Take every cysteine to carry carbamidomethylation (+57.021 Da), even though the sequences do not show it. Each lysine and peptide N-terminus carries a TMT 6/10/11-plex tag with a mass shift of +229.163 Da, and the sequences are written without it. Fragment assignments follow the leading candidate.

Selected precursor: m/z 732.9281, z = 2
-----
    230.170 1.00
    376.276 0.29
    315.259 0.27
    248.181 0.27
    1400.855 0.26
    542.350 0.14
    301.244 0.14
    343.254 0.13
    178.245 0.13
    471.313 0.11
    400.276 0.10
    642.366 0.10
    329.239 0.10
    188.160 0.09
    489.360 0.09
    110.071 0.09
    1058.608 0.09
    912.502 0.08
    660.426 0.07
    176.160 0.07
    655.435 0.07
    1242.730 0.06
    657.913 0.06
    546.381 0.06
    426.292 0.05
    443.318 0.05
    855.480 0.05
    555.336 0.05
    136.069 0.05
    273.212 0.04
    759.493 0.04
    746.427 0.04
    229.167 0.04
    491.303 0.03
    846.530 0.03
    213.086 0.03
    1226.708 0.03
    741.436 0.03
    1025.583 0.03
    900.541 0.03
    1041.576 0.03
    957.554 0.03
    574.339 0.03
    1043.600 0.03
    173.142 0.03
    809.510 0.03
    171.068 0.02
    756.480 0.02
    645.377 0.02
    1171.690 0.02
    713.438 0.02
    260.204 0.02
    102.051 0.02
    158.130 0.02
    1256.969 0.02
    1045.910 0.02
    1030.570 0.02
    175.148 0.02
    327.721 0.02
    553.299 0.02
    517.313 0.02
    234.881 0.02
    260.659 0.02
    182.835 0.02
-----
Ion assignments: 230.17 is whole tag; 315.26 is a1; 343.25 is b1; 376.28 is y1; 426.29 is b2-CH4SO; 489.36 is y2; 546.38 is y3; 555.34 is b3-CH4SO; 642.37 is b4-CH4SO; 660.43 is y4; 741.44 is b5-CH4SO; 759.49 is y5; 846.53 is y6; 855.48 is b6-CH4SO; 912.50 is b7-CH4SO; 957.55 is y7-H2O; 1025.58 is b8-CH4SO; 1058.61 is y8-CH4SO
Candidate peptides:
#1 IM(ox)ESVNGLK (very high, 98%)
Mass error: -0.5 ppm
Explained intensity: 50%
Bond coverage: 7 of 8
Neutral mass: 1463.842 Da
Order not fixed by the main ion series: M2-E3
Apparently also in the isolation window: VAAALTAM(ox)DK, charge 2, m/z 732.93; its peaks: 400.28 is b2; 471.31 is b3; 491.30 is y2; 542.35 is b4; 655.44 is b5; 756.48 is b6

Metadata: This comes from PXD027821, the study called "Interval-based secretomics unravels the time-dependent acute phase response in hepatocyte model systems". Organism(s): Homo sapiens. Experimental condition: material: secretome (cell culture supernatant). Digestion protease: trypsin. Spectra from Q Exactive.